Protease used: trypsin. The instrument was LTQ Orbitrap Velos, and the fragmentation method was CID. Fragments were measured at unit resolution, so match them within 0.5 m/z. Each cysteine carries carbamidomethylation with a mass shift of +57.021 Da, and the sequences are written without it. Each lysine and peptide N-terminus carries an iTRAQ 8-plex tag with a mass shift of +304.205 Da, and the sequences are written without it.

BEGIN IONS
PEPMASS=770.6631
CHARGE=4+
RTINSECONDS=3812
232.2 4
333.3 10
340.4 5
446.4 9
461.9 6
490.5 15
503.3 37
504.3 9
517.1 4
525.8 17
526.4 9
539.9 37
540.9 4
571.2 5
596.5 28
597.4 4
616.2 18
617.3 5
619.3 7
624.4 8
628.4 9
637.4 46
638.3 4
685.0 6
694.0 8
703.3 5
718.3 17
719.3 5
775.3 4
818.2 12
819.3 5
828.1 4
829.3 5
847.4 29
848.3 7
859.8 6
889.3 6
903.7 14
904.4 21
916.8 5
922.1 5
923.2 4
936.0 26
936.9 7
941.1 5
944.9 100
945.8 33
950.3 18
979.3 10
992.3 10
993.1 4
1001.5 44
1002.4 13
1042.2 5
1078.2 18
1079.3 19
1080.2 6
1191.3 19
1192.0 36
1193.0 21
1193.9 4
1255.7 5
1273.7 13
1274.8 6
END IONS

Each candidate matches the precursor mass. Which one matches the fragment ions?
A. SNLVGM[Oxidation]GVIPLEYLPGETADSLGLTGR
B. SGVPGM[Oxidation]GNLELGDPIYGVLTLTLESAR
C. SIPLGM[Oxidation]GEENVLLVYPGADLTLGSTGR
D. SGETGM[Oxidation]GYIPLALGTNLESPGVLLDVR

Select A (SNLVGM[Oxidation]GVIPLEYLPGETADSLGLTGR). b and y ions with a match: 21 for A, 3 for B, 3 for C and 0 for D.

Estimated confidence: 0.99
Interpreted peaks:
* 232.2 = y2
* 333.3 = y3
* 446.4 = y4
* 503.3 = y5
* 504.3 = y5 isotope
* 539.9 = b8++
* 596.5 = b9++
* 616.2 = y6
* 617.3 = y6 isotope
* 619.3 = b3
* 628.4 = y13-H2O++
* 637.4 = y13++
* 694.0 = y14++
* 703.3 = y7
* 718.3 = b4
* 719.3 = b4 isotope
* 818.2 = y8
* 819.3 = y8 isotope
* 847.4 = b13++
* 889.3 = y9
* 904.4 = b6-H2O or b14++
* 936.0 = y18-H2O++
* 944.9 = y18++
* 979.3 = b7
* 1001.5 = y19++
* 1079.3 = y21++
* 1273.7 = y13
* 1274.8 = y13 isotope